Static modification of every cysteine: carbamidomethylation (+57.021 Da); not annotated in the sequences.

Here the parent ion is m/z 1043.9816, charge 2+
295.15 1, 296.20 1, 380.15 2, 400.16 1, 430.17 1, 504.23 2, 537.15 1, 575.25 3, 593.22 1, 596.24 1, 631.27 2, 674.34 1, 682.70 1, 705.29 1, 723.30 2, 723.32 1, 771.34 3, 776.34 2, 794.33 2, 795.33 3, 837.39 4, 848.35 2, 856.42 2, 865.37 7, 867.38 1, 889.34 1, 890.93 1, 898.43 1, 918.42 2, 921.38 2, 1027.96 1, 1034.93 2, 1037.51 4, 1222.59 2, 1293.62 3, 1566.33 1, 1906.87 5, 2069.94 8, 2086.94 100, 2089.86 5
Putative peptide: YESAGSGAAAGQSLYVANHAY
Conf.: 0.90
Lower-ranked matches: -
Modifications: none
Theoretical neutral mass: 2085.9392 Da
Explained intensity: 73%
Bonds covered: 9 of 20
From protein: Fructose-bisphosphate aldolase (aldocb, A0A8C9YZX1)
Location: 376-396
Observed mass: 2085.949 Da
Peaks accounted for:
mz,ion
380.15,b3
504.23,y4
575.25,y5
674.34,y6
705.29,b8-H2O
723.30,b8
776.34,b9-H2O
794.33,b9
837.39,y7
865.37,b10
1037.51,y9
1222.59,y11
1293.62,y12
1906.87,y20-NH3
2086.94,parent

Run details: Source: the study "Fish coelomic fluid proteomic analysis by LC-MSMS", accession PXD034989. Proteolysis was carried out with trypsin. What were the spectra measured on? timsTOF Pro.